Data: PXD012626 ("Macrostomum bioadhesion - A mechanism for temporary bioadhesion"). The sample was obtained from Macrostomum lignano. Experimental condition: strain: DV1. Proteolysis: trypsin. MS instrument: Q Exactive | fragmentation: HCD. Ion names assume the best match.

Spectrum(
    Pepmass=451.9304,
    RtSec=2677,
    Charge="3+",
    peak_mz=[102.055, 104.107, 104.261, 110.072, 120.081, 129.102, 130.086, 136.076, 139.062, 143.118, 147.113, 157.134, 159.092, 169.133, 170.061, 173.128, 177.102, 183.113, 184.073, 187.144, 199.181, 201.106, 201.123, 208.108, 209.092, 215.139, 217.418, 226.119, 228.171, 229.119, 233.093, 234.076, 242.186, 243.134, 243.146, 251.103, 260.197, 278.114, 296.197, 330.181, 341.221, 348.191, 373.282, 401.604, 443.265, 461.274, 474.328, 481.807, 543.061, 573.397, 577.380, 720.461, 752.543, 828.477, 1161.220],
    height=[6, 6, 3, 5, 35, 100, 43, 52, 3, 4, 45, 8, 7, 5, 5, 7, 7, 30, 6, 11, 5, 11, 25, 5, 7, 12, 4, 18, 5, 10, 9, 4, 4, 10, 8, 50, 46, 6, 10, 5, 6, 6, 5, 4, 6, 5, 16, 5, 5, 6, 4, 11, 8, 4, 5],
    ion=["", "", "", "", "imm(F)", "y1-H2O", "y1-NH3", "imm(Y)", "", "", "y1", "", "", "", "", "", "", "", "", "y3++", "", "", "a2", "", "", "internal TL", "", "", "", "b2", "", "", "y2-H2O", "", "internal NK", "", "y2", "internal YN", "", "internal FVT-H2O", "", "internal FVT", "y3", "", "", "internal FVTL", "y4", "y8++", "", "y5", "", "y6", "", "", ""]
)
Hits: {"LDYNKFVTLIK": "99%"}
Chemical formula: C65H104N14O17 | Calculated monoisotopic mass: 1352.7704 Da | Error: -0.8 ppm | Explained intensity: 62% | Protein match: Uncharacterized protein (BOX15_Mlig010589g1, A0A267DI56) | Position in protein: 151-161 | Observed mass: 1352.769 Da